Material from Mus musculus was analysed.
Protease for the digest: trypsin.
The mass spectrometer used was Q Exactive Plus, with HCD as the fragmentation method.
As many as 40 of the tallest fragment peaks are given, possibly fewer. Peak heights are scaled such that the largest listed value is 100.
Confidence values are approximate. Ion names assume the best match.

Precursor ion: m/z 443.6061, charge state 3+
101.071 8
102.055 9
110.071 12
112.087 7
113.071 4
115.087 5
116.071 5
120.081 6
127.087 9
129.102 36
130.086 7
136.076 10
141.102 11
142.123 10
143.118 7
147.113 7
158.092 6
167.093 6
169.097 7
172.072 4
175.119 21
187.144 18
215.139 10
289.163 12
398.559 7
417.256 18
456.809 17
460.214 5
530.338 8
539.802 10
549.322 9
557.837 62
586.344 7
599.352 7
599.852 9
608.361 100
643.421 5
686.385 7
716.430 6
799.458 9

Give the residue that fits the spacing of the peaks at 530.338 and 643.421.
Here the gap is 113.083, a match for leucine or isoleucine (L/I) with its residue mass of 113.084.

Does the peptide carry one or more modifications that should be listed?
Negative.

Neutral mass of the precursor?
The m/z less the proton mass (1.00728), all multiplied by 3, is 1327.796 Da.

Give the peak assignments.
112.087 Imm-R-NH3
158.092 y1-NH3
175.119 y1
187.144 a2
215.139 b2
289.163 y3
417.256 y4
456.809 y8++
460.214 internal TSDR
530.338 y5
549.322 y10-NH3++
557.837 y10++
599.352 y11-H2O++
599.852 y11-NH3++
608.361 y11++
643.421 y6
686.385 b6
799.458 b7

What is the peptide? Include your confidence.
ITSDRLLIKGGR
Chance of being right: 99%